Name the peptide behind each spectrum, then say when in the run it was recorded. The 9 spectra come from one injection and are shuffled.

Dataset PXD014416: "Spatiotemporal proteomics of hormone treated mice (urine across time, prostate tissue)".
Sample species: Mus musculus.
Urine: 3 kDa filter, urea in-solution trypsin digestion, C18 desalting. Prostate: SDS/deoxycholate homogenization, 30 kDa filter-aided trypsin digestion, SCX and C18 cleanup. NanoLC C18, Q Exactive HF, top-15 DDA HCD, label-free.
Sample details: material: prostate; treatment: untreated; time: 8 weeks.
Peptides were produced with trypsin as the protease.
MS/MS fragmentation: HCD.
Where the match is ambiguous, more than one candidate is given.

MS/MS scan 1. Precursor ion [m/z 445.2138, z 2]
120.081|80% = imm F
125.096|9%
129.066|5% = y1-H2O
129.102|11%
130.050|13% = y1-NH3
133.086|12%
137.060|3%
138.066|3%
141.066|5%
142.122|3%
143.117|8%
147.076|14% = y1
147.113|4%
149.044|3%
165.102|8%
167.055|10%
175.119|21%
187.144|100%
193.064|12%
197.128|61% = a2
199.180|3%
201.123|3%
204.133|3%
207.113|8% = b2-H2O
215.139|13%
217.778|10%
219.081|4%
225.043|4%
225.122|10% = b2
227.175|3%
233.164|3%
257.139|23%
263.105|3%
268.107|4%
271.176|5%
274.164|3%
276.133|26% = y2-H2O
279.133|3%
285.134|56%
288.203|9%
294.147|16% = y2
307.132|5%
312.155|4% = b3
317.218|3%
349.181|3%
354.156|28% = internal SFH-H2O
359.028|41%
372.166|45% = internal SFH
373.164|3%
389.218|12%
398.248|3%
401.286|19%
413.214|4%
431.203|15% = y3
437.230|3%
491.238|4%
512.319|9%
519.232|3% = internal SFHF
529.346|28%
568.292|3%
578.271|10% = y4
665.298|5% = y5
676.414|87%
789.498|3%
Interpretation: [Gln->pyro-Glu]-QLSFHFQ 99%
Likely also present: TLFQLLR [z=2] - y1 175.119, b2 215.139, y2 288.203, y3 401.286, y4 529.346, y5 676.414, y6 789.498
Elution time: 76.9 minutes

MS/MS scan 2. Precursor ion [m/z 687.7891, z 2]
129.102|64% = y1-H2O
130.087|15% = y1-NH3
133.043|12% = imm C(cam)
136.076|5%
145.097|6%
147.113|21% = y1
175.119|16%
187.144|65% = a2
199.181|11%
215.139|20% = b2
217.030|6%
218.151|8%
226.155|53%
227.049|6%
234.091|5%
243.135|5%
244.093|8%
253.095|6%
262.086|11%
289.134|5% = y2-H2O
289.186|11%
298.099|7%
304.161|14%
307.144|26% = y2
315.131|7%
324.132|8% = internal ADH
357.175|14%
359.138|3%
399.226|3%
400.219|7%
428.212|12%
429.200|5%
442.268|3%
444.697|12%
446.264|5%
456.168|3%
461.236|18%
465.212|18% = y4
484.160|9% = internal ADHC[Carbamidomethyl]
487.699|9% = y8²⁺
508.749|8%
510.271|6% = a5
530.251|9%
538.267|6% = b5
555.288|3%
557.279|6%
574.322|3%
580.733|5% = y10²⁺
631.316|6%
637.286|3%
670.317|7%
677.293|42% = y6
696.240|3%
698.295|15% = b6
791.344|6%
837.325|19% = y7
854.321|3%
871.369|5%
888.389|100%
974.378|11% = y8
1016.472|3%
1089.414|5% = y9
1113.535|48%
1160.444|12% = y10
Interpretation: TIADHC[Carbamidomethyl]PDSAC[Carbamidomethyl]K 99%
Elution time: 15.0 minutes

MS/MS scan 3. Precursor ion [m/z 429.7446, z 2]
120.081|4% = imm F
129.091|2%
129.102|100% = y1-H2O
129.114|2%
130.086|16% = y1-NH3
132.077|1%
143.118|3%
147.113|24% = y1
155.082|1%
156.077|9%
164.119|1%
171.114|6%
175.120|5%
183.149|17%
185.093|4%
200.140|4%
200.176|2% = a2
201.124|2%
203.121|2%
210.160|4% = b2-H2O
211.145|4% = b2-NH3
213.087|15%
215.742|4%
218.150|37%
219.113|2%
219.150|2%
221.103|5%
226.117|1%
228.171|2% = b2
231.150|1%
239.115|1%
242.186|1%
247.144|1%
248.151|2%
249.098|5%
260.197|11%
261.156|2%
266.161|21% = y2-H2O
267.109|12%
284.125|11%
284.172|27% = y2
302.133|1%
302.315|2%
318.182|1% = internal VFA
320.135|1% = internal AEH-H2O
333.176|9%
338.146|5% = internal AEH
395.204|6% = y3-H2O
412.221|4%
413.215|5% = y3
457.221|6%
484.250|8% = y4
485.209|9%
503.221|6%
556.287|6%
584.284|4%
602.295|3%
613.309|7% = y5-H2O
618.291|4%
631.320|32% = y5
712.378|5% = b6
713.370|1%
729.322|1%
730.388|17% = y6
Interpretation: KVFAEHK 99%
Elution time: 9.5 minutes

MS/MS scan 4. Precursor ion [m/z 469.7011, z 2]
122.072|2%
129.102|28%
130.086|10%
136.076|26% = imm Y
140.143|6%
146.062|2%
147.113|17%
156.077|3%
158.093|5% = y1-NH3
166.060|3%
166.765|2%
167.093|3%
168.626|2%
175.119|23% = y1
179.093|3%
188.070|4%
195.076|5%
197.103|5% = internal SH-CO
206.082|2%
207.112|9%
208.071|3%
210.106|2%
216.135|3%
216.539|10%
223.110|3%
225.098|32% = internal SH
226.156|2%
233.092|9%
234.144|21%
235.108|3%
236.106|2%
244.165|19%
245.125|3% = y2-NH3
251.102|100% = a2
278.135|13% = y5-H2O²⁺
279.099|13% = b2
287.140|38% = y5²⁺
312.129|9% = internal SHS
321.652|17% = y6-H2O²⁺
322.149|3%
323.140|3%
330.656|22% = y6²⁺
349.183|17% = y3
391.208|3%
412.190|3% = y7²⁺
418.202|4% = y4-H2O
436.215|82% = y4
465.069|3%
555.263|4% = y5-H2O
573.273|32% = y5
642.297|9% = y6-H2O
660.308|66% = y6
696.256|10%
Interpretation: DYSHSSSR 99%
Elution time: 7.0 minutes

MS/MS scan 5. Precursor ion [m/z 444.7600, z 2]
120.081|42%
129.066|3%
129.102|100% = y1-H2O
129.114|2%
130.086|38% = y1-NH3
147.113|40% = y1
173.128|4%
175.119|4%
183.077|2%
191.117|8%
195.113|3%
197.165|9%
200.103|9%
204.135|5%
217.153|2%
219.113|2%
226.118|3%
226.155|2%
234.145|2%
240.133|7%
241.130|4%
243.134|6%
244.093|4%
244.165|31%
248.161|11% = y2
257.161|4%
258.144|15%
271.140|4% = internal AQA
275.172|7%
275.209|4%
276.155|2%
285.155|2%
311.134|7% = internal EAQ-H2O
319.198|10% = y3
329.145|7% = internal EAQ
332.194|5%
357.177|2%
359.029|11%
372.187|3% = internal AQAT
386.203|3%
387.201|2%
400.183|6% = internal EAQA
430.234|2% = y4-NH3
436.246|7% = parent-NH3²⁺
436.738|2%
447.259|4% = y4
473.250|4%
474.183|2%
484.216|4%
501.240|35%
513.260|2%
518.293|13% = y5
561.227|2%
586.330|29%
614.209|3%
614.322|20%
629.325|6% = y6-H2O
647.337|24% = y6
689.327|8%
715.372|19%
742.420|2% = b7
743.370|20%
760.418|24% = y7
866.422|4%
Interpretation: KLEAQATK 99%
Elution time: 9.2 minutes

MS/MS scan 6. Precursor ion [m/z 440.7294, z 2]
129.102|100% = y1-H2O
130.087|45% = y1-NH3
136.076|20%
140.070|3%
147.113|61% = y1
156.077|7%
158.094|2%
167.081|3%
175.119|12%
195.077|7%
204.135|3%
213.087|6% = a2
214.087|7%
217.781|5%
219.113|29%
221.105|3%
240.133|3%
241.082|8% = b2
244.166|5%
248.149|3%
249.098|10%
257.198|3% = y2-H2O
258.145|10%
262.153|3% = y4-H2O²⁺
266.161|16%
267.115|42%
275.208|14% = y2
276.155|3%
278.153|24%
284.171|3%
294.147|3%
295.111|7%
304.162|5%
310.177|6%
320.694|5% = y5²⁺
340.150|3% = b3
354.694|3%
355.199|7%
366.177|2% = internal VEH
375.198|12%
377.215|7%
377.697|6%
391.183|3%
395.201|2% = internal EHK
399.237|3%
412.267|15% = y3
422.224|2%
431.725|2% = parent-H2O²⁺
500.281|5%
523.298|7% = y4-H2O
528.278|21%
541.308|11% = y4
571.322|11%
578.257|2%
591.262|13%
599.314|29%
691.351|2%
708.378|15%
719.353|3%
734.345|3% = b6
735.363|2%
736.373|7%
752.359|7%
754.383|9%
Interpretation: [Gln->pyro-Glu]-QEVEHKK 99%
Elution time: 7.3 minutes

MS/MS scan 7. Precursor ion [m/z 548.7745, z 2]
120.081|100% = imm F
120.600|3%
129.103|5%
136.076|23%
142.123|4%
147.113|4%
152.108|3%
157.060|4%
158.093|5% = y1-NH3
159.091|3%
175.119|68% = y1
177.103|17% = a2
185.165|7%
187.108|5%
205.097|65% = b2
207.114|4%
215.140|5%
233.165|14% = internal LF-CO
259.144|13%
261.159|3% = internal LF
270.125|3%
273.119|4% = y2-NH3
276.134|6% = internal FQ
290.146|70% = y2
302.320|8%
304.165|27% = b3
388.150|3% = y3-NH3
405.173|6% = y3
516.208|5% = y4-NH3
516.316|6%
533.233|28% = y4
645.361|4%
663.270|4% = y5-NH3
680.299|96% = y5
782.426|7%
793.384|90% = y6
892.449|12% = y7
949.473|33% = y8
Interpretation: FGVLFQDDR 99%
Elution time: 61.7 minutes

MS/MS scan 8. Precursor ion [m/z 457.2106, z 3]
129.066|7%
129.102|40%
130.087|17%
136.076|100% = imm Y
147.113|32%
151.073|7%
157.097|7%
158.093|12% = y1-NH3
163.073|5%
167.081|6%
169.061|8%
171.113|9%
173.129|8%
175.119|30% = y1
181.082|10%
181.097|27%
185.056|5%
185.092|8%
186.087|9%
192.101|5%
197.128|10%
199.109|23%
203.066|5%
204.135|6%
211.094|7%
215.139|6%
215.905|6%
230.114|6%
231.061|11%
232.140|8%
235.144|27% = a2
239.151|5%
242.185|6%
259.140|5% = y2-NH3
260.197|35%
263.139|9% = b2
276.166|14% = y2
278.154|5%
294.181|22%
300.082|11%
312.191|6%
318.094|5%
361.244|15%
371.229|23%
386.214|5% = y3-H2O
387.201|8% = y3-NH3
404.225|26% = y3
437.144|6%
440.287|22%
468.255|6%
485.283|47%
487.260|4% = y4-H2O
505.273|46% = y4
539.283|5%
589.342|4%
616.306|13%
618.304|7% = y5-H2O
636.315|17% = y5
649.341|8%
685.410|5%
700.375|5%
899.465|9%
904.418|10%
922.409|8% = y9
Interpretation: VYGQGGGDMTQTR 99%
Elution time: 22.2 minutes

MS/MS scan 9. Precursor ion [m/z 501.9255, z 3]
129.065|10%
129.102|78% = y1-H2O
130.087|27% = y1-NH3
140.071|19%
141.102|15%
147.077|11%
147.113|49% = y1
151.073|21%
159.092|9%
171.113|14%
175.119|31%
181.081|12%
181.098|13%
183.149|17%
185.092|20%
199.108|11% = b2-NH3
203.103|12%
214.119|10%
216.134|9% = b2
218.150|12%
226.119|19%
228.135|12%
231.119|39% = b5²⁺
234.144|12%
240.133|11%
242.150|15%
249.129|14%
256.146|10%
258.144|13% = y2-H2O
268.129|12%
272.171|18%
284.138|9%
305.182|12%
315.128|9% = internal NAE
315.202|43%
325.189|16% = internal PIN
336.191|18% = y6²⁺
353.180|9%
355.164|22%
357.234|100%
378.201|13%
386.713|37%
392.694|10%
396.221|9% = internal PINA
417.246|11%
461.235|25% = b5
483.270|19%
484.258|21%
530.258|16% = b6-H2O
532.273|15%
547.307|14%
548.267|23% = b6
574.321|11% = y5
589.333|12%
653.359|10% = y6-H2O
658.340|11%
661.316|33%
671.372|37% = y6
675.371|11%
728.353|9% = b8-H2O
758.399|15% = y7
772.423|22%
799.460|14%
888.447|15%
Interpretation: KSSTGSPTSPINAEK 99%
Elution time: 18.6 minutes